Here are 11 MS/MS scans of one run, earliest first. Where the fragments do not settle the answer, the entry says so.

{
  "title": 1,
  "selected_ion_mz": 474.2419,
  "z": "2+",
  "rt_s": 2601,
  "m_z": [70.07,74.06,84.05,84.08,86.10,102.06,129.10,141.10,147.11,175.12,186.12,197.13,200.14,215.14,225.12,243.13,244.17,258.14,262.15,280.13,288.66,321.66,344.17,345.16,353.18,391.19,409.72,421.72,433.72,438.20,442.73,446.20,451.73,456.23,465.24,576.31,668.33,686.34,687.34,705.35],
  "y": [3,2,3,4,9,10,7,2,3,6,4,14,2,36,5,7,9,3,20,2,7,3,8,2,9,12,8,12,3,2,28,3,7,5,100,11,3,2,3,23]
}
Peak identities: imm. E-18 = 84.05; imm. L/I = 86.10; a1 = 102.06; y1 = 175.12; a2 = 215.14; b2-18 = 225.12; b2 = 243.13; y2 = 262.15; y4^2 = 288.66; y5-18^2 = 344.17; y5^2 = 353.18; y3 = 391.19; y6^2 = 409.72; parent-18^2 = 465.24; y4 = 576.31; b5-18 = 668.33; b5 = 686.34; y5-18 = 687.34; y5 = 705.35
Rank 1: EIEK[Carbamidomethyl]ESR
Est. probability: 0.75
Could also be: none of these (confidence 0.25)

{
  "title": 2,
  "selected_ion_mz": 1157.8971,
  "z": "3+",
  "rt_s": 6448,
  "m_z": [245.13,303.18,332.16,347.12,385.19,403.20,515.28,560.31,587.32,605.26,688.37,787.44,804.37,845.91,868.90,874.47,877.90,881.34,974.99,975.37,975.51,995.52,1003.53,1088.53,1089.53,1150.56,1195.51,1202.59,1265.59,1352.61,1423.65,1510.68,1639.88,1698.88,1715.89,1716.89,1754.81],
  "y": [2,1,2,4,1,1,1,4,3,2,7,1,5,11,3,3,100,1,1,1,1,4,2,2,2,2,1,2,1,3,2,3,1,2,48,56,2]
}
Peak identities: no ion series assigned
Rank 1: unidentified

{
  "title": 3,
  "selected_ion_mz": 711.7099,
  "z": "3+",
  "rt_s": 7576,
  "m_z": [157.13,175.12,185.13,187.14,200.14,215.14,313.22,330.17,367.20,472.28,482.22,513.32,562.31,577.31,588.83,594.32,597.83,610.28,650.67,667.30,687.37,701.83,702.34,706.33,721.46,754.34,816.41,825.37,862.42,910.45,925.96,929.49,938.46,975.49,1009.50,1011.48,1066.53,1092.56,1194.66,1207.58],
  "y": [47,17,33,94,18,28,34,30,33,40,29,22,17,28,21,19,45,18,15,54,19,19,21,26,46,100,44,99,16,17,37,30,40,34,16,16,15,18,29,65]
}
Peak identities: int(AL-28) = 157.13; int(AL) = 185.13; int(LT-28) = 187.14; b2 = 200.14; int(LT) = 215.14; b3 = 313.22; y3 = 367.20; y4 = 482.22; b11^2 = 562.31; b12-18^2 = 588.83; b12^2 = 597.83; y6 = 610.28; y7 = 667.30; y15^2 = 706.33; b7 = 721.46; y8 = 754.34; y9 = 825.37; y19^2 = 910.45; y10 = 938.46; y11 = 1009.50; y12 = 1066.53; b12 = 1194.66
Rank 1: KALPPLTPM[Oxidation]TGALASGGAN[Deamidated]GYK isolated at M+1
Est. probability: 0.50
Could also be: none of these (confidence 0.50)

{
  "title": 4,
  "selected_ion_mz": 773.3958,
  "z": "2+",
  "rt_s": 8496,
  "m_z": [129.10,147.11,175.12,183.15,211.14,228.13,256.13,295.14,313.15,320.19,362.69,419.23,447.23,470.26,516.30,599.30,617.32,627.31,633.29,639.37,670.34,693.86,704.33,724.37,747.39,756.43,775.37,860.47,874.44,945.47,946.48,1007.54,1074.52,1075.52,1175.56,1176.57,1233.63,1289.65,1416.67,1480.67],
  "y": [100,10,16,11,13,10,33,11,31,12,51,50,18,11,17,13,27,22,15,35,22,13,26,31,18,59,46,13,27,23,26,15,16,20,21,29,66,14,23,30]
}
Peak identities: y1-18 = 129.10; y1 = 147.11; b3-18 = 295.14; b3 = 313.15; y10^2 = 617.32; y6 = 747.39; y7 = 860.47; y8 = 1007.54; y10 = 1233.63
Rank 1: SN[Ammonia-loss]KPEFITEIQEK
Est. probability: 0.35
Could also be: none of these (confidence 0.65)

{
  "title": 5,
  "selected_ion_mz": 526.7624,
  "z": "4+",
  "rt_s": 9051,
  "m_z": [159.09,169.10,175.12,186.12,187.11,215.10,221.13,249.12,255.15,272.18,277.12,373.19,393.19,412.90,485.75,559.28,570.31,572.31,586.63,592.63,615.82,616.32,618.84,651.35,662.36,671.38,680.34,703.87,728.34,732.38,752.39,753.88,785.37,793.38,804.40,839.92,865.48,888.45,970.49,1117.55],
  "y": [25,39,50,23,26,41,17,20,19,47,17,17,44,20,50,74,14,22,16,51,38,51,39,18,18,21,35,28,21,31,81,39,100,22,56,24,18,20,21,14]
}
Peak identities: int(PA) = 169.10; y1 = 175.12; int(GK) = 186.12; a2 = 187.11; b2 = 215.10; int(TF-28) = 221.13; int(TF) = 249.12; int(FE) = 277.12; y9^3 = 373.19; y6^2 = 393.19; y8^2 = 485.75; y9^2 = 559.28; y15^3 = 592.63; y10^2 = 615.82; y11^2 = 680.34; y12^2 = 753.88; y6 = 785.37; y13^2 = 804.40; y14^2 = 839.92; y15^2 = 888.45; y8 = 970.49; y9 = 1117.55
Rank 1: VDNPATFELFGKPGH[Carbamidomethyl]FDR
Est. probability: 0.60
Could also be: VDNPATFELFGKPGHFD[Carbamidomethyl]R (confidence 0.10); none of these (confidence 0.30)
Too few site-determining ions to place the modification firmly.

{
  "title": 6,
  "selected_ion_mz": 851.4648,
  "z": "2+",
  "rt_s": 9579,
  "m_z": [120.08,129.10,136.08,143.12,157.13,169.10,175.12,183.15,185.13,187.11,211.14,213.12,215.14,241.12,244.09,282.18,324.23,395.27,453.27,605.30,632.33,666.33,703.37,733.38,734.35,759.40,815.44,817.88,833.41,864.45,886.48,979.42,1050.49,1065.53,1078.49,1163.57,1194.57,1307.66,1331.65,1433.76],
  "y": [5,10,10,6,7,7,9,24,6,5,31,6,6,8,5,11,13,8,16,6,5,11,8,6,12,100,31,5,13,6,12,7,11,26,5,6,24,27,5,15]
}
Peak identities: no ion series assigned
Rank 1: not identified

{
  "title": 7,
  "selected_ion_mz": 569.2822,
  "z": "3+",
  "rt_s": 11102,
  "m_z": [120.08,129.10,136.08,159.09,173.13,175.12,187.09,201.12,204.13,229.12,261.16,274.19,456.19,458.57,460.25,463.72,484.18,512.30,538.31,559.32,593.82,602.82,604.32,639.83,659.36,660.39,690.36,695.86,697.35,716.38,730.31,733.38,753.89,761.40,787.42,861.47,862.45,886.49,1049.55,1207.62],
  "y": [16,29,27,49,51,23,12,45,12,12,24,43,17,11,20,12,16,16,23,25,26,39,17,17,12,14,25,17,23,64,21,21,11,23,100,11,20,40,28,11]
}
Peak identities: imm. W = 159.09; y3-17^2 = 187.09; y1 = 204.13; y2 = 261.16; b4-18 = 484.18; y9^2 = 538.31; y10-18^2 = 593.82; y10^2 = 602.82; y11^2 = 695.86; y6 = 733.38; y7 = 861.47
Rank 1: EDAWETLKTELEGK[Carbamidomethyl]
Est. probability: 0.20
Could also be: EDAWETLKTE[Carbamidomethyl]LEGK (confidence 0.10); EDAWETLKTELE[Carbamidomethyl]GK (confidence 0.10); none of these (confidence 0.60)
Too few site-determining ions to place the modification firmly.

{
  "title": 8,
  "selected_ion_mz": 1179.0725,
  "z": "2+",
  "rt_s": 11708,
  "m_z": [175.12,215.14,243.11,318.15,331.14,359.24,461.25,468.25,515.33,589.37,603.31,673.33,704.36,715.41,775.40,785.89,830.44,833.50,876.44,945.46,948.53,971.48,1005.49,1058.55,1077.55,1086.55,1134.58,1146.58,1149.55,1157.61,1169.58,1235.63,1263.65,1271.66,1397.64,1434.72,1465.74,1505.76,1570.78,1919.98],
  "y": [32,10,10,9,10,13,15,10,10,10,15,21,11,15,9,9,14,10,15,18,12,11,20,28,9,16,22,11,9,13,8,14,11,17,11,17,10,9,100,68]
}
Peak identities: y1 = 175.12; b9-18 = 945.46; y20^2 = 1086.55; b11 = 1149.55
Rank 1: GQFISTSEIDALAAM[Oxidation]VSDSN[Deamidated]KR
Est. probability: 0.20
Could also be: GQFISTSEIDALAAM[Oxidation]VSDSNKR isolated at M+1 (confidence 0.10); SFSPRAIDLNAFWM[Oxidation]PFTANR (confidence 0.10); none of these (confidence 0.60)

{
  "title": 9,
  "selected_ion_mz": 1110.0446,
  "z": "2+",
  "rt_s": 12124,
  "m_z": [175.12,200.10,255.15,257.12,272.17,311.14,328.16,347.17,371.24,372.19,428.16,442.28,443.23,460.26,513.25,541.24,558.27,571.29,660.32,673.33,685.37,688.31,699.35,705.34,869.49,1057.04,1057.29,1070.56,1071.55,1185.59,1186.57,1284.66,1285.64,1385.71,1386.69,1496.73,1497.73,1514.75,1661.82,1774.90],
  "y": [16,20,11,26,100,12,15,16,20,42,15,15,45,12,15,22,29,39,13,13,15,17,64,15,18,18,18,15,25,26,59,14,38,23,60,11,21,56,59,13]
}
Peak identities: y1 = 175.12; b3 = 200.10; y2-17 = 255.15; y2 = 272.17; y3 = 371.24; b5-17 = 428.16; y4 = 442.28; b6-17 = 541.24; b6 = 558.27; y6 = 685.37; b7-17 = 688.31; b7 = 705.34; y8 = 869.49; y10 = 1071.55; y11 = 1186.57; y12 = 1285.64; y13 = 1386.69; y14-18 = 1496.73; y14-17 = 1497.73; y14 = 1514.75; y15 = 1661.82; y16 = 1774.90
Rank 1: AAGMNLFQTVDSDALN[Deamidated]QAVPR
Est. probability: 0.70
Could also be: AAGMNLFQTVDSDALNQ[Deamidated]AVPR (confidence 0.25)
Too few site-determining ions to place the modification firmly.

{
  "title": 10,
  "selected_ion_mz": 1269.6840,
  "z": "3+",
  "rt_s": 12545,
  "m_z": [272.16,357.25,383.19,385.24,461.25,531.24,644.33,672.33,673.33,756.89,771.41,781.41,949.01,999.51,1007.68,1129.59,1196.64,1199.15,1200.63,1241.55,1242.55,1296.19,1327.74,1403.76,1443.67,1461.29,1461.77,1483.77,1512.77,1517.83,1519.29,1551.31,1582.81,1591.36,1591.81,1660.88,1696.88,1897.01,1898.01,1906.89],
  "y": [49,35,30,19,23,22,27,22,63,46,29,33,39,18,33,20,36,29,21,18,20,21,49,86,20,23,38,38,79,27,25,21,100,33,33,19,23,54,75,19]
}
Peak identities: y3 = 357.25; int(PVAD) = 383.19; b7 = 672.33; b8 = 771.41; b10 = 999.51; y10 = 1007.68; y23^2 = 1199.15; y27^2 = 1403.76; y28^2 = 1461.29; y29^2 = 1517.83; b33^2 = 1660.88
Rank 1: AFPVADAVLDPQLAPASKPEFGDFQAN[Deamidated]GALPLAKPLK isolated at M+2
Est. probability: 0.55
Could also be: none of these (confidence 0.45)

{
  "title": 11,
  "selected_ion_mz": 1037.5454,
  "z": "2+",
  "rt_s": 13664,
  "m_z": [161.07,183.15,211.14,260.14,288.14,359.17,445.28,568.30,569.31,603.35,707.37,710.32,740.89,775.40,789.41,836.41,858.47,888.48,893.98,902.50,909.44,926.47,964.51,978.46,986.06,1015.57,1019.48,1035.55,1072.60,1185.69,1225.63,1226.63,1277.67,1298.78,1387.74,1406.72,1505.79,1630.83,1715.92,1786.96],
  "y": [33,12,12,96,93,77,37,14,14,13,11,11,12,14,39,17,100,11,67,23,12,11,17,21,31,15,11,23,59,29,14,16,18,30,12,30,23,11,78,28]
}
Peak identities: a1 = 161.07; int(PI-28) = 183.15; int(PI) = 211.14; a2 = 260.14; b2 = 288.14; b3 = 359.17; y4 = 445.28; int(PIVEE) = 568.30; b5 = 569.31; y6 = 707.37; y7 = 836.41; y15^2 = 858.47; y16^2 = 893.98; b8 = 926.47; y8 = 964.51; y9 = 1035.55; y11 = 1277.67; y12 = 1406.72; y13 = 1505.79; y15 = 1715.92; y16 = 1786.96
Rank 1: [Carbamidomethyl]-MVAPIVEEIAKEFDGQIK
Est. probability: 0.65
Could also be: none of these (confidence 0.35)

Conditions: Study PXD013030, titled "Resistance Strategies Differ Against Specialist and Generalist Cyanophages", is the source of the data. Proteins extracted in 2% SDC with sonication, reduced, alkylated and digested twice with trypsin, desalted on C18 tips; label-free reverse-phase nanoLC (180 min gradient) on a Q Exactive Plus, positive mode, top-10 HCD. Sample details: organism: Synechococcus; treatment: cyanophage infection. The protease used was trypsin. Fragment ions were generated by HCD.